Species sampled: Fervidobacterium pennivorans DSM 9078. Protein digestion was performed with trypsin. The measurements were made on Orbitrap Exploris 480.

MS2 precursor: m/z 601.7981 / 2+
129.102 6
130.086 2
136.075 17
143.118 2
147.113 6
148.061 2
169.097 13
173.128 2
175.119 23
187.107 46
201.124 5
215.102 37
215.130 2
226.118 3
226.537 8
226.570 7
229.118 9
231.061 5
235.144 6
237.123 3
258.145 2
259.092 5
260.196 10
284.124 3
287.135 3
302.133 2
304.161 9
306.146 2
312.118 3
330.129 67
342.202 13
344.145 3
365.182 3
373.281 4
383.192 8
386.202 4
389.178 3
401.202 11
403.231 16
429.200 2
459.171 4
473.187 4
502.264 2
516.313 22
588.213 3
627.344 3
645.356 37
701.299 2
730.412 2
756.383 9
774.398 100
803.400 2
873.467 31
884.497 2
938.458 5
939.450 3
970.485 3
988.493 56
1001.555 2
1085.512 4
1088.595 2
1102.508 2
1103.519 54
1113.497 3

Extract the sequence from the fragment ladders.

A precursor at m/z 601.7981 with charge 2+ means a neutral mass of 1201.582 Da.

y-ion series, C-terminus onward, starting at 19.018 (water plus a proton):
y1 175.119: +156.101 = R
y2 304.161: +129.042 = E
y3 403.231: +99.070 = V
y4 516.313: +113.082 = L/I
y5 645.356: +129.043 = E
y6 774.398: +129.042 = E
y7 873.467: +99.069 = V
y8 988.493: +115.026 = D
y9 1103.519: +115.026 = D
Remaining mass between the last y ion and MH+: 99.07 = V

b-ion ladder, read starting at the N-terminus, from a single proton (1.007):
b2 215.102: +214.095 = a gap that fits D + V (order open)
b3 330.129: +115.027 = D
b4 429.200: +99.071 = V

Peptide: VDDVEEIVER | calculated mass: 1201.583 Da. The steps do not tell L from I, so the letters chosen there are not shown by the ladders.

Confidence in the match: 0.99
Labelled peaks: y6 = 774.398; b3 = 330.129; y8 = 988.493; y9 = 1103.519; a2 = 187.107; b2 = 215.102; y5 = 645.356; y7 = 873.467; y1 = 175.119; y4 = 516.313; y3 = 403.231; internal EIV = 342.202; a4 = 401.202; internal VE = 229.118; y2 = 304.161; y6-H2O = 756.383; internal DD = 231.061; internal EE = 259.092; y3-NH3 = 386.202; y9-H2O = 1085.512; internal DDVE = 459.171; internal DVEE = 473.187; y2-NH3 = 287.135; y5-H2O = 627.344; b3-H2O = 312.118; internal DVE = 344.145; y8-H2O = 970.485; a3 = 302.133; b4 = 429.200
Likely interfering peptide: LSGTIQNDILK/2 at m/z 601.34, with y1 = 147.113; b2 = 201.124; b3 = 258.145; y2 = 260.196; y3 = 373.281; y6 = 730.412; y9 = 1001.555; y10 = 1088.595